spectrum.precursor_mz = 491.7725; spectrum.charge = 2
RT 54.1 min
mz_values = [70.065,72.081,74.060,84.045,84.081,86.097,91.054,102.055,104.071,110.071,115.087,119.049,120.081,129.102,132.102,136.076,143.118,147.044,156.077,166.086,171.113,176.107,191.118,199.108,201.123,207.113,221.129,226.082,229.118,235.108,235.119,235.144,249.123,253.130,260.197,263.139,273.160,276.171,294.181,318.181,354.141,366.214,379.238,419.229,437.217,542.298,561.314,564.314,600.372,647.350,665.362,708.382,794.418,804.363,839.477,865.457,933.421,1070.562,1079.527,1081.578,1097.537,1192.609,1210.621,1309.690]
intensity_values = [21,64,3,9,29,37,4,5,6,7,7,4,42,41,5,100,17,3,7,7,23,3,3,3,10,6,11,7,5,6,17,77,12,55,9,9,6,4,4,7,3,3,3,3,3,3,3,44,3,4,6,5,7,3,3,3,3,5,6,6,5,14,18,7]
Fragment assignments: imm. V = 72.081, y2+ = 253.130, y5+ = 564.314, imm. F = 120.081, imm. L/I = 86.097, b2+ = 171.113, imm. P = 70.065, y2-H2O+ = 235.119, a2+ = 143.118, internal-FT = 249.123, internal-FT-CO = 221.129, y7-H2O+ = 794.418, y1+ = 156.077, imm. H = 110.071, b3+ = 318.181, y6+ = 665.362, y6-H2O+ = 647.350, b4+ = 419.229, y3+ = 366.214, y8-H2O+ = 865.457, imm. T = 74.060, internal-TP = 199.108
Rank 1: VAFTPTIPH
ID confidence: 0.99
Molecular formula: C47H71N11O12 | Error: +2.1 ppm | Matched intensity: 46% | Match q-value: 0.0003 | Residues the ladder does not order: V1-A2, P5-T6

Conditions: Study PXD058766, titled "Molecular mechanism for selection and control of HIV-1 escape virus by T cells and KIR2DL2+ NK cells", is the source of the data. The study's record names Homo sapiens and Human immunodeficiency virus 1. Sample conditions: strain: CD4.221-C*12:02; material: B lymphoblastoid cells; treatment: HIV-1 NL4-3 PolV472A infection; genotype: virus Pol V472A mutant; time: 3 days post infection; extract: HLA class I peptides (W6/32 immunoprecipitation); fraction: even fraction pool. Protease treatment was omitted before the peptides were measured. Instrument = Q Exactive HF.